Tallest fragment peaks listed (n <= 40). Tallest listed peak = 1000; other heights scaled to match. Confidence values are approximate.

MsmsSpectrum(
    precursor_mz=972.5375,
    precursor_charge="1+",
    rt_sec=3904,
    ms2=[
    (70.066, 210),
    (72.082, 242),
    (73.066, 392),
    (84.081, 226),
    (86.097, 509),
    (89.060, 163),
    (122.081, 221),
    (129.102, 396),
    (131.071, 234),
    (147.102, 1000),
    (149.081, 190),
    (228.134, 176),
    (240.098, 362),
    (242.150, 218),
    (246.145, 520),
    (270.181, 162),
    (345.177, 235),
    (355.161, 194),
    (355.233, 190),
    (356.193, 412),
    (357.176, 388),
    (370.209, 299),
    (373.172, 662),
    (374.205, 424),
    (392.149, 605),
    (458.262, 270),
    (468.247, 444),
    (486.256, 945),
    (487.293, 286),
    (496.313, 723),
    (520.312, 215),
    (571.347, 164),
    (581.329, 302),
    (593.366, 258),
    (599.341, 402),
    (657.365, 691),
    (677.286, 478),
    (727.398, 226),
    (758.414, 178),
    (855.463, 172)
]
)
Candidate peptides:
1. SEGVIIQQV (99%)
Elemental formula: C42H73N11O15 | Species: Homo sapiens
Ions assigned:
486.256	b5
373.172	b4
246.145	y2
86.097	immonium L/I
468.247	b5-H2O
374.205	y3
356.193	y3-H2O
599.341	b6
581.329	b6-H2O
370.209	internal IQQ
487.293	y4
458.262	a5
72.082	immonium V
345.177	a4
727.398	b7
355.161	b4-H2O
355.233	internal IIQ
228.134	y2-H2O
855.463	b8
571.347	a6
270.181	internal GVI

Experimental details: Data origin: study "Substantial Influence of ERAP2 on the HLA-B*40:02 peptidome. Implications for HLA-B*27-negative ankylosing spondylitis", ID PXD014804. Origin (species): Homo sapiens. Recorded for this sample: strain: HMy2.C1R transfected with HLA-B*40:02; material: B lymphoblastoid cells; extract: HLA class I-bound peptides (W6/32 immunoaffinity, acid elution). Enzyme: none (no digestion step). Measured on Q Exactive (HCD).